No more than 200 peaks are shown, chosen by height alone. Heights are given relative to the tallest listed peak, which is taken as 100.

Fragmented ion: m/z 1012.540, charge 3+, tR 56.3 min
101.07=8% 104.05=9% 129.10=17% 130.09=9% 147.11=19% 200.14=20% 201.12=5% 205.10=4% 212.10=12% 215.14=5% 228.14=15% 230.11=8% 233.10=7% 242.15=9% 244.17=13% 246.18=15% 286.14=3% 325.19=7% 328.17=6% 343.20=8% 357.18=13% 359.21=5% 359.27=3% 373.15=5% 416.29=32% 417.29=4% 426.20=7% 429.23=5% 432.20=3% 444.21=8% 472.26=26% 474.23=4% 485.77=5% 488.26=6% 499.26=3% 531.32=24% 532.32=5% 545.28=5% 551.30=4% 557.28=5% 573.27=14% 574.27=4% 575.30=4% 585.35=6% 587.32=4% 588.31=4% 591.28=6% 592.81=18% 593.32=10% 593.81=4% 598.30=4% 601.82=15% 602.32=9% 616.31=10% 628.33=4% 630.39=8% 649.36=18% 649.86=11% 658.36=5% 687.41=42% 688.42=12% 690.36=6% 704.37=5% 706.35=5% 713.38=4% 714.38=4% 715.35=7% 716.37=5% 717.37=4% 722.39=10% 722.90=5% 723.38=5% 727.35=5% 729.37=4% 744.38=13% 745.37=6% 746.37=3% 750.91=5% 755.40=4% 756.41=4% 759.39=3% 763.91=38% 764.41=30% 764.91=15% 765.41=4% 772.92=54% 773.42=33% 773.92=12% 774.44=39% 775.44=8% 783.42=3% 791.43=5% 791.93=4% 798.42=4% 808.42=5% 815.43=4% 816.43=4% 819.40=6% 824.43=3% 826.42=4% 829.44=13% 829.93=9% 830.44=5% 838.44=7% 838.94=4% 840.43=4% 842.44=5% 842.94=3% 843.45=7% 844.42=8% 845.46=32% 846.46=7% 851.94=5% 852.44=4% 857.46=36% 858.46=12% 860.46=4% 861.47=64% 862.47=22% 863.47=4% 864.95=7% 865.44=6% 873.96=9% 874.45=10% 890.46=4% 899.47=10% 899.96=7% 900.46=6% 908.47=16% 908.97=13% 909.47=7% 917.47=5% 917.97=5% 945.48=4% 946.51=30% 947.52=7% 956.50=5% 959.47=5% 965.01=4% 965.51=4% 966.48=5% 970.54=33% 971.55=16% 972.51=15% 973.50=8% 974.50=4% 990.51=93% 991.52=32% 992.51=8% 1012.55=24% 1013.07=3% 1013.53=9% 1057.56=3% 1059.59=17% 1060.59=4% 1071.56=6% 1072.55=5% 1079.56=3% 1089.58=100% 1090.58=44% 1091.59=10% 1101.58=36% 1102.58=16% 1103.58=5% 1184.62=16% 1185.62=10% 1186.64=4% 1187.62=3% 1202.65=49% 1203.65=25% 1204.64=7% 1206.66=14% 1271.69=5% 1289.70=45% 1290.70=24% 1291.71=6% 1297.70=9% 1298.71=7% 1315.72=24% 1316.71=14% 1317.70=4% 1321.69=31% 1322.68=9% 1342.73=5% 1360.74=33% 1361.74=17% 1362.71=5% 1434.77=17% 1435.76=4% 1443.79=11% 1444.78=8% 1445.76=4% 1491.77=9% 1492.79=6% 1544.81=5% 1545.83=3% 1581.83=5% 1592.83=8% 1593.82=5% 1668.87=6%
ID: KMVEQQILMTLQTMASLVESSGVDGLVK
Reliability: about even, 50%
Other possibilities: KMVEQQILMTLQTMASIVESSGVDGLVK (about even, 50%)
The sequence fits with Ile and with Leu.
Observed mass: 3034.598 Da
Peak labels for the leading candidate:
101.07	Imm-Q
104.05	Imm-M
129.10	y1-18
130.09	y1-17
147.11	y1
201.12	int(SL)
205.10	int(MT-28)
212.10	int(QT-18)
215.14	int(TL)
230.11	int(QT)
233.10	int(MT)
242.15	int(QI)
246.18	y2
286.14	int(DGL)
325.19	int(TLQ-18)
343.20	int(TLQ)
357.18	int(VEQ)
359.21	b3
359.27	y3
416.29	y4
417.29	y4 iso1
429.23	b7^2
485.77	b8^2
488.26	b4
531.32	y5
532.32	y5 iso1
551.30	b9^2
592.81	b10-18^2
593.32	b10-18^2 iso1
593.81	b10-18^2 iso2
598.30	b5-18
601.82	b10^2
602.32	b10^2 iso1
630.39	y6
649.36	b11-18^2
649.86	b11-18^2 iso1
658.36	b11^2
687.41	y7
713.38	b12-18^2
722.39	b12^2
722.90	b12^2 iso1
727.35	b6-17
744.38	b6
763.91	b13-18^2
764.41	b13-18^2 iso1
764.91	b13-18^2 iso2
765.41	b13-18^2 iso3
772.92	b13^2
773.42	b13^2 iso1
773.92	b13^2 iso2
774.44	y8
775.44	y8 iso1
829.44	b14-18^2
829.93	b14-18^2 iso1
830.44	b14-18^2 iso2
838.44	b14^2
838.94	b14^2 iso1
840.43	b7-17
851.94	y17-18^2
852.44	y17-17^2
857.46	b7
858.46	b7 iso1
861.47	y9
862.47	y9 iso1
863.47	y9 iso2
864.95	b15-18^2
873.96	b15^2
874.45	b15^2 iso1
908.47	b16-18^2
908.97	b16-18^2 iso1
909.47	b16-18^2 iso2
917.47	b16^2
917.97	b16^2 iso1
965.01	b17-18^2
965.51	b17-18^2 iso1
970.54	b8
971.55	b8 iso1
972.51	y10-18
990.51	y10
991.52	y10 iso1
992.51	y10 iso2
1079.56	b19-17^2
1089.58	y11
1090.58	y11 iso1
1091.59	y11 iso2
1101.58	b9
1102.58	b9 iso1
1103.58	b9 iso2
1184.62	b10-18
1185.62	b10-18 iso1
1186.64	b10-18 iso2
1271.69	y13-18
1289.70	y13
1290.70	y13 iso1
1291.71	y13 iso2
1297.70	b11-18
1298.71	b11-18 iso1
1315.72	b11
1316.71	b11 iso1
1342.73	y14-18
1360.74	y14
1361.74	y14 iso1
1443.79	b12
1491.77	y15
1592.83	y16

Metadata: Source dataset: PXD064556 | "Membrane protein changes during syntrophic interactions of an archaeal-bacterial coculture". Organisms in this study: Nitratidesulfovibrio vulgaris str. Hildenborough and Methanococcus maripaludis S2. The sample: material: whole cells; medium: CCMA medium, anaerobic, 37 °C; time: stationary phase. Enzymatic digestion was performed using trypsin. Instrument: Orbitrap Exploris 480; fragmentation: HCD.